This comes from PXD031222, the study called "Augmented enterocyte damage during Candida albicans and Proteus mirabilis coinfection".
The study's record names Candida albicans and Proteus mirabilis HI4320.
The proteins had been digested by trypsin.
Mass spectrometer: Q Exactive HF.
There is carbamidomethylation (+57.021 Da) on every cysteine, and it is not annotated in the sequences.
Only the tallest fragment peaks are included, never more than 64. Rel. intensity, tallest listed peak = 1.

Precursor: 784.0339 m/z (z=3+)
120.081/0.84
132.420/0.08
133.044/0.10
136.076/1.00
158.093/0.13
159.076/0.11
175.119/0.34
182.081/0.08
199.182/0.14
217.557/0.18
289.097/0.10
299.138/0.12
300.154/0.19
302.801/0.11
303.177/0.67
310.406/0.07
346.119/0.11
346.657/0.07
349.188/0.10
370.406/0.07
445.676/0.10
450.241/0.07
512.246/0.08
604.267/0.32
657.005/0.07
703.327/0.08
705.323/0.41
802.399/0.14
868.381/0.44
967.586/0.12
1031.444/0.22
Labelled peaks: 175.119 -> y1; 303.177 -> y3; 604.267 -> y6; 705.323 -> y7; 868.381 -> y8; 1031.444 -> y9; 703.327 -> b6; 802.399 -> b7; 158.093 -> y1-NH3; 199.182 -> a2; 159.076 -> int TG; 289.097 -> int CQ; 300.154 -> int LAD; 346.119 -> int CQG; 120.081 -> Imm-F; 133.044 -> Imm-C(cam); 136.076 -> Imm-Y
Candidates:
  LLCQGMVLADAFYYTGEDGAR (probable)
Elemental formula: C103H156N26O33S2
Monoisotopic mass: 2349.0770 Da
Error: +1.2 ppm
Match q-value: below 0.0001
Protein: Leucine--tRNA ligase (leuS, B4EV14)
Location: 563-583
Protein's organism: Proteus mirabilis
Residues whose order the peaks leave open: L1-M6, L8-F12, G16-D18, G19-A20